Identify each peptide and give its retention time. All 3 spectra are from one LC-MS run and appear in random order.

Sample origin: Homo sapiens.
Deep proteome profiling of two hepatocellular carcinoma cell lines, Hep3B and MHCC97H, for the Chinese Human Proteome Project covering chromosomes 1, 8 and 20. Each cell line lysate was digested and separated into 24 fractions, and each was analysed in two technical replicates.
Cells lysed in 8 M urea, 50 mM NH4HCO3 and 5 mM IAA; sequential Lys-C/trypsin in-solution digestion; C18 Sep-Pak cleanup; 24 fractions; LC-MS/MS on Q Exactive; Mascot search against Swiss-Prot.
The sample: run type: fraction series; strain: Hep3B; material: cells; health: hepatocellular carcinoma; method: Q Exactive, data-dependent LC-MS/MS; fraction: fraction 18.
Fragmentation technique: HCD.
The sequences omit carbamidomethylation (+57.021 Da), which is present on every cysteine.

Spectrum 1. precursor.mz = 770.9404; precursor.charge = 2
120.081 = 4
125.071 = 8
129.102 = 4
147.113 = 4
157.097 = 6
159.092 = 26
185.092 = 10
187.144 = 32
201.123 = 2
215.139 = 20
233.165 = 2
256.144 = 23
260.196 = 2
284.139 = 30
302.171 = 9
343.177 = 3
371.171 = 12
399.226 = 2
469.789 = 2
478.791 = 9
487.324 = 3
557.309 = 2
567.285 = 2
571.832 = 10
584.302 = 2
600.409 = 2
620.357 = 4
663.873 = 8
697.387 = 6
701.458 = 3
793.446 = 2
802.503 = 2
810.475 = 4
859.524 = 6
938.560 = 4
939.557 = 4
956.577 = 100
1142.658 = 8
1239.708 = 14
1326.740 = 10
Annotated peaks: 147.113 is y1 +K; 260.196 is y2 +L; 487.324 is y4 +NL; 600.409 is y5 +L; 701.458 is y6 +T; 802.503 is y7 +T; 859.524 is y8 +G; 956.577 is y9 +P; 478.791 is y9²⁺; 1142.658 is y10 +W; 571.832 is y10²⁺; 1239.708 is y11 +P; 620.357 is y11²⁺; 1326.740 is y12 +S; 663.873 is y12²⁺; 215.139 is b2 +TI; 302.171 is b3 +S; 399.226 is b4 +P; 129.102 is y1-H2O; 938.560 is y9-H2O; 939.557 is y9-NH3; 469.789 is y9-H2O²⁺; 187.144 is a2; 157.097 is internal SP-CO; 185.092 is internal SP; 201.123 is internal IS; 256.144 is internal PW-CO; 284.139 is internal PW; 371.171 is internal SPW; 584.302 is internal PGTTLN; 159.092 is Imm-W
Best candidate: TISPWPGTTLNLLK
Confidence: 99%
tR = 44.8 min

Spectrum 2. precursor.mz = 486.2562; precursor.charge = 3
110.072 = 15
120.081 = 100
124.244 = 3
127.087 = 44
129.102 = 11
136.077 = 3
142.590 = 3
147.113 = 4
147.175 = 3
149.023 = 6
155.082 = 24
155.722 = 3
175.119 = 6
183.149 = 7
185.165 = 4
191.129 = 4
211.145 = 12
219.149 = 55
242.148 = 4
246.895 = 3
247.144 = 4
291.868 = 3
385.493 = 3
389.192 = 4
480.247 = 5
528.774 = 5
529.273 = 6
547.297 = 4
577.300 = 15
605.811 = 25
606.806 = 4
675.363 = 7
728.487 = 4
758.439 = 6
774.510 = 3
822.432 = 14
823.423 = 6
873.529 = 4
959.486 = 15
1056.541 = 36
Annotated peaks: 175.119 is y1 +R; 547.297 is y4 +VIC; 675.363 is y5 +Q; 822.432 is y6 +F; 959.486 is y7 +H; 480.247 is y7²⁺; 1056.541 is y8 +P; 528.774 is y8²⁺; 577.300 is y9²⁺ +P; 605.811 is y10²⁺ +G; 247.144 is b2 +FV; 219.149 is a2; 127.087 is internal GP-CO; 155.082 is internal GP; 389.192 is internal GPPH; 110.072 is Imm-H; 120.081 is Imm-F; 529.273 is y8²⁺ isotope
Best candidate: FVGPPHFQVICR
Confidence: 99%
tR = 30.4 min

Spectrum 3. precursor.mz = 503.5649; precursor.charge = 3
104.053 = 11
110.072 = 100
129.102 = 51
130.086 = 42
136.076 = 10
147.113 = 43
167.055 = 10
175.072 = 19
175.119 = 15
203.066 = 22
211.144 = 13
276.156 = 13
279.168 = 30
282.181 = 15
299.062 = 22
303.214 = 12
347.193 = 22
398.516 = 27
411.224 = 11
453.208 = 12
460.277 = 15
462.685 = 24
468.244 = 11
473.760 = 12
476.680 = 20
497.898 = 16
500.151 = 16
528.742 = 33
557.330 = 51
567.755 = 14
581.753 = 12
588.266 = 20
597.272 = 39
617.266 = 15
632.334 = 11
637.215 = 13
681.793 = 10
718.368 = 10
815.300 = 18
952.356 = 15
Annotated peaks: 147.113 is y1 +K; 276.156 is y2 +E; 347.193 is y3 +A; 460.277 is y4 +L; 557.330 is y5 +P; 279.168 is y5²⁺; 528.742 is y9²⁺; 597.272 is y10²⁺ +H; 398.516 is y10³⁺; 203.066 is b2 +DS; 453.208 is b4 +LH; 815.300 is b7 +SCD; 952.356 is b8 +H; 476.680 is b8²⁺; 581.753 is b10²⁺ +PL; 617.266 is b11²⁺ +A; 681.793 is b12²⁺ +E; 129.102 is y1-H2O; 130.086 is y1-NH3; 588.266 is y10-H2O²⁺; 175.072 is a2; 211.144 is internal PL; 282.181 is internal PLA; 411.224 is internal PLAE; 110.072 is Imm-H
Best candidate: DSLHSCDHPLAEK
Confidence: 99%
tR = 12.9 min